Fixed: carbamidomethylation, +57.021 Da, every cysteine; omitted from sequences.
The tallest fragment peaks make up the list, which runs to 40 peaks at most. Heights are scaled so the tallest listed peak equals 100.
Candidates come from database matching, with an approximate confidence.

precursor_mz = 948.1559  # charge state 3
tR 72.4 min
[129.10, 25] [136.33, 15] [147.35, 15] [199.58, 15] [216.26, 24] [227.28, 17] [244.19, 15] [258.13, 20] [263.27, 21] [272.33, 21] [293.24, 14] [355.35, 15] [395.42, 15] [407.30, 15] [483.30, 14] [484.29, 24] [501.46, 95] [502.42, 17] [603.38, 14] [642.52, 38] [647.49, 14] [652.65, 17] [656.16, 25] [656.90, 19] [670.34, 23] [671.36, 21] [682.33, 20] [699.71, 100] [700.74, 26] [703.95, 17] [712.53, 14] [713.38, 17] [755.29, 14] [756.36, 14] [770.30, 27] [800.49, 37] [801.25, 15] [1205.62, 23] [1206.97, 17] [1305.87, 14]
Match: SKPEDLPSDNDILIVYELTPTPEQK as its M+1 isotope
Confidence: 0.80
Other contenders: SKPEDLPSDN(deam)DILIVYELTPTPEQK, 0.10; none of these, 0.10
Source protein: E3 SUMO-protein ligase RanBP2 (Ranbp2, Q9ERU9)
Location: 2458-2482
Peak annotations under the best match: y1 +K at 147.35, y4 +PEQ at 501.46, y6 +PT at 699.71, y7 +T at 800.49, y10 +YEL at 1205.62, y10++ at 603.38, b2 +SK at 216.26, b6 at 670.34, y1-H2O at 129.10, y2-NH3 at 258.13, y4-H2O at 483.30, y4-NH3 at 484.29, y6-NH3 at 682.33, b12-H2O++ at 647.49, b13-H2O++ at 703.95, a6 at 642.52, immonium Y at 136.33, y4 isotope at 502.42, y6 isotope at 700.74

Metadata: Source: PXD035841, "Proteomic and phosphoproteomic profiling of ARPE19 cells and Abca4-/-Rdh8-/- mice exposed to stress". Species listed for the study: Homo sapiens and Mus musculus. Experimental condition: genotype: Abca4-/-Rdh8-/- double knockout; material: retina. Digestion of the proteins employed trypsin. Instrument used: Orbitrap Fusion Lumos. Fragmentation used: HCD. Expect fragment mass errors of up to 0.5 m/z.